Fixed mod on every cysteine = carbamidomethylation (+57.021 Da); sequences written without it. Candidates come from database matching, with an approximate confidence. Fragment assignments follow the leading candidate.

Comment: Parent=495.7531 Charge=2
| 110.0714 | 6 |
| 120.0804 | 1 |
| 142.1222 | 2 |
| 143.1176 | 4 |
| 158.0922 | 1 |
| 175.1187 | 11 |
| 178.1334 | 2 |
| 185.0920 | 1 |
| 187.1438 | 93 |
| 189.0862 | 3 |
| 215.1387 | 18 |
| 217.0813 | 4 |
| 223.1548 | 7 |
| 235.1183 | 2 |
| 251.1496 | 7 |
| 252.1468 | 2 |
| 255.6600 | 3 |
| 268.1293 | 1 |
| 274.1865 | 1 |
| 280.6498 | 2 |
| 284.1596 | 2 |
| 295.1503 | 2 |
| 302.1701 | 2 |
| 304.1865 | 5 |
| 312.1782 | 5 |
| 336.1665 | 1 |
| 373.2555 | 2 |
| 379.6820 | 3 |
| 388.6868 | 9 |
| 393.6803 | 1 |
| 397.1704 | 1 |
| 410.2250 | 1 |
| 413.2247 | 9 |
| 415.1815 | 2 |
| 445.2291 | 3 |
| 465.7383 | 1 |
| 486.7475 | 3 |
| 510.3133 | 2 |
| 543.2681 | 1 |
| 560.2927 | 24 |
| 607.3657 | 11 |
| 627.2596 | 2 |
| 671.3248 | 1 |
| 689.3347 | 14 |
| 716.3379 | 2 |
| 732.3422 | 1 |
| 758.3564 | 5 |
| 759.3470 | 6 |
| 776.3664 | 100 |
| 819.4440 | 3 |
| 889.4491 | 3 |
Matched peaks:
175.1187: y1 +R
312.1782: y2 +H
413.2247: y3 +T
560.2927: y4 +F
280.6498: y4^2
689.3347: y5 +E
776.3664: y6 +S
388.6868: y6^2
889.4491: y7 +L
445.2291: y7^2
215.1387: b2 +TL
302.1701: b3 +S
158.0922: y1-NH3
295.1503: y2-NH3
543.2681: y4-NH3
671.3248: y5-H2O
336.1665: y5-H2O^2
758.3564: y6-H2O
759.3470: y6-NH3
379.6820: y6-H2O^2
284.1596: b3-H2O
187.1438: a2
486.7475: precursor-H2O^2
189.0862: int SE-CO
217.0813: int SE
110.0714: immonium H
120.0804: immonium F
Best match: TLSEFTHR, 99%
Elemental formula: C43H67N13O14 | Calculated mass: 989.4930 Da | Precursor mass error: -1.4 ppm | Cleavages seen: 7 of 7 | From protein: Protein N-terminal glutamine amidohydrolase (NTAQ1, Q96HA8) | Location: 192-199 | Neutral mass: 989.492 Da | Order not shown by the fragments: none

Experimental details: Source organism: Homo sapiens. MS/MS fragmentation: HCD.